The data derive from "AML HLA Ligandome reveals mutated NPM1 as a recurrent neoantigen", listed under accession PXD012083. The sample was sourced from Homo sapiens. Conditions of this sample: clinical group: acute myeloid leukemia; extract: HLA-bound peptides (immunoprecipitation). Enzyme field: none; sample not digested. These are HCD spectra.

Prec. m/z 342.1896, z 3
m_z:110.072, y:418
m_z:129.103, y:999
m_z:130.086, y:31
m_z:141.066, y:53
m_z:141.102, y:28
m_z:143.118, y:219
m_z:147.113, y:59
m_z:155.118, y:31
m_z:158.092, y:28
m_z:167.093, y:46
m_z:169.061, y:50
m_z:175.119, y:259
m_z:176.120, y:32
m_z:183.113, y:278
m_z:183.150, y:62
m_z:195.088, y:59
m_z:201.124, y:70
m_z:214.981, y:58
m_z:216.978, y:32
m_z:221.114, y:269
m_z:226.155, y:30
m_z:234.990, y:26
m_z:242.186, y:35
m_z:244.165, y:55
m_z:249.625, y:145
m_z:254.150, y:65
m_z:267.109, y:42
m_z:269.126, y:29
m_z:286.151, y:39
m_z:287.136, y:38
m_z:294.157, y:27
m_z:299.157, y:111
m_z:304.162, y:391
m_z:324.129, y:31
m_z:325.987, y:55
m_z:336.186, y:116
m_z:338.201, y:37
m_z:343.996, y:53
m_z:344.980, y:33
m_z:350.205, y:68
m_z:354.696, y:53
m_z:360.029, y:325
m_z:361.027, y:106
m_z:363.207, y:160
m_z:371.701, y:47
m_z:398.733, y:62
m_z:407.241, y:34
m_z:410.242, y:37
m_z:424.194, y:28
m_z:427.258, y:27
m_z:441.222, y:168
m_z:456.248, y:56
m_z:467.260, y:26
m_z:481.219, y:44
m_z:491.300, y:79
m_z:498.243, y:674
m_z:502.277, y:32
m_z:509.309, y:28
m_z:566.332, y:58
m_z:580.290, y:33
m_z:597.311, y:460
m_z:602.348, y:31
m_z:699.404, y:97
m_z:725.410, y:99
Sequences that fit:
- EGIKVGHER, probability 99%
Mods: none
Molecular formula: C43H73N15O14
Theoretical neutral mass: 1023.5461 Da
Mass error: +0.8 ppm
Bonds covered: 6 of 8
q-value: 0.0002
Source protein: Transmembrane prolyl 4-hydroxylase (P4HTM, Q9NXG6)
Position in protein: 115-123
Species: Homo sapiens
Measured neutral mass: 1023.547 Da
Order not fixed by the main ion series: E1-I3
Fragment ions:
m_z:110.072, y:418, id:imm H
m_z:129.103, y:999, id:?
m_z:130.086, y:31, id:?
m_z:141.066, y:53, id:?
m_z:141.102, y:28, id:?
m_z:143.118, y:219, id:?
m_z:147.113, y:59, id:?
m_z:155.118, y:31, id:?
m_z:158.092, y:28, id:y1-NH3
m_z:167.093, y:46, id:internal GH-CO
m_z:169.061, y:50, id:b2-H2O
m_z:175.119, y:259, id:y1
m_z:176.120, y:32, id:?
m_z:183.113, y:278, id:?
m_z:183.150, y:62, id:?
m_z:195.088, y:59, id:internal GH
m_z:201.124, y:70, id:?
m_z:214.981, y:58, id:?
m_z:216.978, y:32, id:?
m_z:221.114, y:269, id:y3^2
m_z:226.155, y:30, id:?
m_z:234.990, y:26, id:?
m_z:242.186, y:35, id:internal IK
m_z:244.165, y:55, id:?
m_z:249.625, y:145, id:y4^2
m_z:254.150, y:65, id:?
m_z:267.109, y:42, id:internal HE
m_z:269.126, y:29, id:?
m_z:286.151, y:39, id:y2-H2O
m_z:287.136, y:38, id:y2-NH3
m_z:294.157, y:27, id:internal VGH
m_z:299.157, y:111, id:y5^2
m_z:304.162, y:391, id:y2
m_z:324.129, y:31, id:internal GHE
m_z:325.987, y:55, id:?
m_z:336.186, y:116, id:p-H2O^3
m_z:338.201, y:37, id:?
m_z:343.996, y:53, id:?
m_z:344.980, y:33, id:?
m_z:350.205, y:68, id:?
m_z:354.696, y:53, id:y6-NH3^2
m_z:360.029, y:325, id:?
m_z:361.027, y:106, id:?
m_z:363.207, y:160, id:y6^2
m_z:371.701, y:47, id:?
m_z:398.733, y:62, id:?
m_z:407.241, y:34, id:?
m_z:410.242, y:37, id:b4-H2O
m_z:424.194, y:28, id:y3-NH3
m_z:427.258, y:27, id:?
m_z:441.222, y:168, id:y3
m_z:456.248, y:56, id:?
m_z:467.260, y:26, id:?
m_z:481.219, y:44, id:y4-NH3
m_z:491.300, y:79, id:?
m_z:498.243, y:674, id:y4
m_z:502.277, y:32, id:?
m_z:509.309, y:28, id:b5-H2O
m_z:566.332, y:58, id:b6-H2O
m_z:580.290, y:33, id:y5-NH3
m_z:597.311, y:460, id:y5
m_z:602.348, y:31, id:?
m_z:699.404, y:97, id:?
m_z:725.410, y:99, id:y6